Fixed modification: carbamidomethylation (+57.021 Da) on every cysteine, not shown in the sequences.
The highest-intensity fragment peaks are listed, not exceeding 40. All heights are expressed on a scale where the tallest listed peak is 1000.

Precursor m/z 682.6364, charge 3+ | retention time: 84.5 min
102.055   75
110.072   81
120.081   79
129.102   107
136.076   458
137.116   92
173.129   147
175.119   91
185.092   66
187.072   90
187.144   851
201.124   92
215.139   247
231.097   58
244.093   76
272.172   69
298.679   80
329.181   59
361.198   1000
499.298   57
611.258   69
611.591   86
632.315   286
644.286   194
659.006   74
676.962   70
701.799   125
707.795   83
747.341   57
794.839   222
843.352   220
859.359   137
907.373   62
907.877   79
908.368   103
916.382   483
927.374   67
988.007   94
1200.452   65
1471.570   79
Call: TLNEWDSRHCN[+0.9840]GVDWR 99%
Modified residues: deamidation on N11
Chemical formula: C86H124N28O29S
Calculated mass: 2044.8810 Da
Cleavages seen: 10 of 15
Precursor neutral mass: 2044.887 Da
Residues whose order the peaks leave open: T1-L2, S7-H9, G12-D14
What each peak is: 102.055 imm(E), 110.072 imm(H), 175.119 y_1, 187.144 a_2, 215.139 b_2, 244.093 int NE, 329.181 b_3, 361.198 y_2, 611.258 y_14 3+, 611.591 y_14 3+ isotope, 632.315 y_5, 644.286 y_10 2+, 676.962 parent-NH3 3+, 701.799 y_11 2+, 707.795 b_11 2+, 747.341 y_6, 794.839 y_12 2+, 843.352 b_14 2+, 859.359 y_13 2+, 907.373 y_7, 907.877 y_14-NH3 2+, 916.382 y_14 2+

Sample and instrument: Sample from Homo sapiens. FFPE tissue protein extraction, FASP digestion, SAX fractionation into 6 fractions, super-SILAC heavy-labelled spike-in standard; LC-MS/MS on Q Exactive. The sample: material: prostate tissue, FFPE radical prostatectomy; extract: whole cell protein extract, FASP digest; method: super-SILAC spike-in, SAX fractionation, Q Exactive. The peptides result from digestion with trypsin. Fragmentation was done with HCD.